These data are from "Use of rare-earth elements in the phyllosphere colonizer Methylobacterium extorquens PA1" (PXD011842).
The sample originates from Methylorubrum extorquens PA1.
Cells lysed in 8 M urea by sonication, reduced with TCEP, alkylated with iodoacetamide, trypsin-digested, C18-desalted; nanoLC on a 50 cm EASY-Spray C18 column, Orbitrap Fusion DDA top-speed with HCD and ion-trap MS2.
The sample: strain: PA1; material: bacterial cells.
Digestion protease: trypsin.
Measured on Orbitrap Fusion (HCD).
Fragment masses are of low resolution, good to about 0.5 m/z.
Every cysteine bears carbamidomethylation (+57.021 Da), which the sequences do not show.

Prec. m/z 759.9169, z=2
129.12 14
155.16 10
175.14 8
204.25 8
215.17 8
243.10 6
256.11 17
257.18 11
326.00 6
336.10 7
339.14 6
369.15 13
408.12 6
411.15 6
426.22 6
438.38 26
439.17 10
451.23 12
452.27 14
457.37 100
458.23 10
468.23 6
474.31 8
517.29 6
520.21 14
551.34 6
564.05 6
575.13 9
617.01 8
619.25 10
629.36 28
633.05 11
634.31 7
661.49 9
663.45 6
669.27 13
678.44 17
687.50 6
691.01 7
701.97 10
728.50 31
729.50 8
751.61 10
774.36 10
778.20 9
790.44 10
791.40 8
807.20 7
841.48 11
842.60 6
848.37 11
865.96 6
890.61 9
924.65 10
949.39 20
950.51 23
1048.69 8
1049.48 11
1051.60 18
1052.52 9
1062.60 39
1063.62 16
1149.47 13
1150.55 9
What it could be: {"(pyro)-QKNNPLLVGDPGVGK": 0.99}
Modified residues: cyclisation to pyroglutamate on the N-terminus
Elemental formula: C67H111N19O21
Intensity explained: 47%
Cleavages seen: 7 of 14
Precursor neutral mass: 1517.819 Da
Residues whose order the peaks leave open: Q1-N4, P5-L6, P11-V13, G14-K15
Peak identities: {"204.25": "y2", "457.37": "y5", "629.36": "y7", "728.50": "y8", "841.48": "y9", "1051.60": "y11", "468.23": "b4", "678.44": "b6", "890.61": "b8", "474.31": "b9(2+)", "1062.60": "b10", "129.12": "y1-H2O", "336.10": "b3-H2O", "451.23": "b4-NH3", "661.49": "b6-NH3", "774.36": "b7-NH3", "458.23": "y5 isotope", "729.50": "y8 isotope", "842.60": "y9 isotope", "1052.52": "y11 isotope", "1063.62": "b10 isotope"}